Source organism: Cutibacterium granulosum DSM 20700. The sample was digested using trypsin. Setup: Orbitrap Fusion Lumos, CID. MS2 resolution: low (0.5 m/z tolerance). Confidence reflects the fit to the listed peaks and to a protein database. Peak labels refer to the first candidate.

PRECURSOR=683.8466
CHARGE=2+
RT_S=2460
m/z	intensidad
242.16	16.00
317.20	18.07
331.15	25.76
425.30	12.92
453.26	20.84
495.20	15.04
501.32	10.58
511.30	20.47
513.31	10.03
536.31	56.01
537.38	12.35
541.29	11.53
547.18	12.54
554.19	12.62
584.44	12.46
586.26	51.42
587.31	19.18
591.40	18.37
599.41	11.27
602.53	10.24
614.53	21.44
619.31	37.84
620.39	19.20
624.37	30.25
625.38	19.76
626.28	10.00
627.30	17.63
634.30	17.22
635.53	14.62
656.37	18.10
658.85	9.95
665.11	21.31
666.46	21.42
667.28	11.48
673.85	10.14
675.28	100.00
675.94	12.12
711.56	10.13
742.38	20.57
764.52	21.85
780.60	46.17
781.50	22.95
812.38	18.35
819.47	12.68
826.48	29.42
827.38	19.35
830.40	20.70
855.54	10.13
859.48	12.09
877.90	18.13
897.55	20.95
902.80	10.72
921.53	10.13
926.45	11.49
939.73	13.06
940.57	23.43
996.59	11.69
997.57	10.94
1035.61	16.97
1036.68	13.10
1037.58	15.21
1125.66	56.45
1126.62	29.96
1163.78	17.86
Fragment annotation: parent-H2O++ (675.28), y11+ (1125.66), y6+ (624.37), y11+ isotope (1126.62), y8+ (826.48), y5+ (511.30), y8+ isotope (827.38), b6+ (656.37), b11+ (1163.78), b2+ (242.16), y9+ (939.73), y10+ (996.59), b5+ (541.29), b9-NH3+ (926.45), y7+ (711.56), y9-H2O+ (921.53), a5+ (513.31)
Best match: IQEGIDSLSGYGK [confident, 99%]
Mods: none; Monoisotopic mass: 1365.6776 Da; Share of listed intensity explained: 32%; From protein: Methylmalonyl-CoA carboxyltransferase (H641_04588, U1EZ43); Protein positions: 145-157; Order taken from the database: I1-Q2, S9-Y11, G12-K13